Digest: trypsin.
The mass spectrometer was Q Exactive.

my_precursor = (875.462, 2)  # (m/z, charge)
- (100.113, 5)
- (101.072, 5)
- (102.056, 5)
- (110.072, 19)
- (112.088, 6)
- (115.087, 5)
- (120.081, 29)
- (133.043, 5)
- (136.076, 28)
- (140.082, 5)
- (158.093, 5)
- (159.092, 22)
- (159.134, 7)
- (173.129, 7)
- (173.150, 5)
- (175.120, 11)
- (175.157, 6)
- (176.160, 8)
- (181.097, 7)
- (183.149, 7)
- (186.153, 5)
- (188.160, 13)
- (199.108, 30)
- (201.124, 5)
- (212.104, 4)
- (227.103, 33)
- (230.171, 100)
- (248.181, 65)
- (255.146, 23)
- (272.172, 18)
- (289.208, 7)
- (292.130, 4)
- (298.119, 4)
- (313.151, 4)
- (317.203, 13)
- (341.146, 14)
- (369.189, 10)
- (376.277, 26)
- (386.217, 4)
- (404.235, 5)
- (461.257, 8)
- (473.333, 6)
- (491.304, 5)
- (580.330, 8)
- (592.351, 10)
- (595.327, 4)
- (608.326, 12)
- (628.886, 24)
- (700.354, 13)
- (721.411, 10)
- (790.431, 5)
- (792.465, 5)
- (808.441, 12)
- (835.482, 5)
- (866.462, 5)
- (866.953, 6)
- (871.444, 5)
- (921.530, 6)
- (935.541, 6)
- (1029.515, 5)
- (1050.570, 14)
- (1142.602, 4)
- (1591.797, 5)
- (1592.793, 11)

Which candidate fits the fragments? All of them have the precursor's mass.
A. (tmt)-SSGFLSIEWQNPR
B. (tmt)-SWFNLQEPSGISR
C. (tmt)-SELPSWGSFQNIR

Pick A, (tmt)-SSGFLSIEWQNPR.

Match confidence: 0.99
Fragment assignments:
175.120 y1+
272.172 y2+
386.217 y3+
700.354 y5+
1029.515 y8+
1142.602 y9+
317.203 b1+
404.235 b2+
461.257 b3+
608.326 b4+
721.411 b5+
808.441 b6+
921.530 b7+
1050.570 b8+
158.093 y1-NH3+
255.146 y2-NH3+
369.189 y3-NH3+
790.431 b6-H2O+
289.208 a1+
580.330 a4+
866.462 p-H2O++
866.953 p-NH3++
292.130 int. SGF
101.072 immonium Q
102.056 immonium E
112.088 immonium R-NH3
120.081 immonium F
159.092 immonium W
230.171 tag ion